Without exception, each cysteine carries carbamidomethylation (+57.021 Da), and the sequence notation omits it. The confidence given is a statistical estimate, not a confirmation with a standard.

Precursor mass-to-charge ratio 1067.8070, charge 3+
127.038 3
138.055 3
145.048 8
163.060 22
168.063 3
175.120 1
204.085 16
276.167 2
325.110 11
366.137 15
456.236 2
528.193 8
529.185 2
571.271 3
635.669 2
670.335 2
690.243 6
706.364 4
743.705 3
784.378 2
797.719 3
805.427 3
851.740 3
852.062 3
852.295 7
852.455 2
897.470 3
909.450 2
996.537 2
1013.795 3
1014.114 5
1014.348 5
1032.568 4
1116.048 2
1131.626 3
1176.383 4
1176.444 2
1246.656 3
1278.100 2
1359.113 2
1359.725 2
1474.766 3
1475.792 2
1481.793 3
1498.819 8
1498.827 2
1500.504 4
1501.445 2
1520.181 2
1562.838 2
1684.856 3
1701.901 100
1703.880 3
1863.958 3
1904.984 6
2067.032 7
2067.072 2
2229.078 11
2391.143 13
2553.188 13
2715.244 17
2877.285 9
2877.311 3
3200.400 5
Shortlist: {"NLDLDVNLVN[+1702.5813]ITR": "highly likely, 90%"}
Modified residues: an N-glycan of composition HexNAc2Hex8 on N10
Molecular formula: C128H217N21O72
Calculated monoisotopic mass: 3200.3964 Da
Bonds covered: 7 of 12
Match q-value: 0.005
Neutral mass: 3200.399 Da
Ions assigned:
y1 +R: 175.120
y2 +T: 276.167
b5: 571.271
b6 +V: 670.335
b7 +N: 784.378
b8 +L: 897.470
b9 +V: 996.537
HexNAc fragment oxonium: 138.055
HexNAc-2H2O oxonium: 168.063
HexNAc oxonium: 204.085
HexHexNAc oxonium: 366.137
Hex2HexNAc oxonium: 528.193
Y2^3: 635.669
Y4^3: 743.705
Y5^3: 797.719
Y0: 1498.819
Y1: 1701.901
Y2: 1904.984
Y3: 2067.032
Y4: 2229.078
Y5: 2391.143

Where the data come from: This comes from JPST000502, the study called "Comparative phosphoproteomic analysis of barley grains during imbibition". Sample conditions: organism: Hordeum vulgare; strain: Golden Promise; material: embryo; extract: phosphopeptide enrichment (HAMMOC, titania). Protein digestion was performed with trypsin. Measurements were performed with TripleTOF 5600 as the instrument.